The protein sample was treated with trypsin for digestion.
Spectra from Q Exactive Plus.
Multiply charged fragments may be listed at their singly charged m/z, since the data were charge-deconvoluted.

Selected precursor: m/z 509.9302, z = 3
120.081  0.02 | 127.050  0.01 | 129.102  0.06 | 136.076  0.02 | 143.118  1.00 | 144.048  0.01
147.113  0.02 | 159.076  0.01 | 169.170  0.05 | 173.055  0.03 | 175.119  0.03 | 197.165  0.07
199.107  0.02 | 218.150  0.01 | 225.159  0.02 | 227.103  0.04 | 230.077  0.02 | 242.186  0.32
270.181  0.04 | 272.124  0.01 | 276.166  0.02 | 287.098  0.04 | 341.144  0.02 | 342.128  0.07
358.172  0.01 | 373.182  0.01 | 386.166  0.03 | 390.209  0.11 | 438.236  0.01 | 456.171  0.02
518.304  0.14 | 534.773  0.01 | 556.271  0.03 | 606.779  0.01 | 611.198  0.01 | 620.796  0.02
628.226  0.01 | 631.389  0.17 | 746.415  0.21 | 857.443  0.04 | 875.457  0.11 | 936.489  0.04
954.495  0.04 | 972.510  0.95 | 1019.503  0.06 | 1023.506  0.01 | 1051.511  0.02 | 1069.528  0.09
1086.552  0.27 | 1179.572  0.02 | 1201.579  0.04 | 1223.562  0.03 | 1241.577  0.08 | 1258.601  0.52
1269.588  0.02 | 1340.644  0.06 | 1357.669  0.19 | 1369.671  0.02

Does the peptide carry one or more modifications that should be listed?
Yes. On the peptide: carbamidomethylation on the N-terminus.

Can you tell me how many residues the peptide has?
The peptide has 13 residues.

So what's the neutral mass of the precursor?
1526.769 Da, calculated as (m/z − 1.00728) × 3.

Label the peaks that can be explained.
175.12 y1 +R
276.17 y2 +T
390.21 y3 +N
518.30 y4 +K
631.39 y5 +I
746.42 y6 +D
875.46 y7 +E
438.24 y7(2+)
972.51 y8 +P
1086.55 y9 +N
1201.58 y10 +D
1258.60 y11 +G
1357.67 y12 +V
270.18 b2 +(+57.02)-IV
556.27 b5 +GDN
373.18 y3-17
857.44 y7-18
954.50 y8-18
1069.53 y9-17
534.77 y9-18(2+)
1241.58 y11-17
620.80 y11-18(2+)
1340.64 y12-17
143.12 a1
242.19 a2
173.06 internal GD
199.11 internal PE-28
227.10 internal PE
230.08 internal DN
272.12 internal VGD
287.10 internal GDN
341.14 internal NPE
342.13 internal PED
386.17 internal VGDN
456.17 internal DNPE

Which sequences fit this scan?
(+57.02)-IVGDNPEDIKNTR, 85%

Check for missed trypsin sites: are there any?
Number missed: 1, directly after K10.

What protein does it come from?
Subtilase family protein (SAMN05444388_101751, A0A1M5H8U8), residues 262 to 274.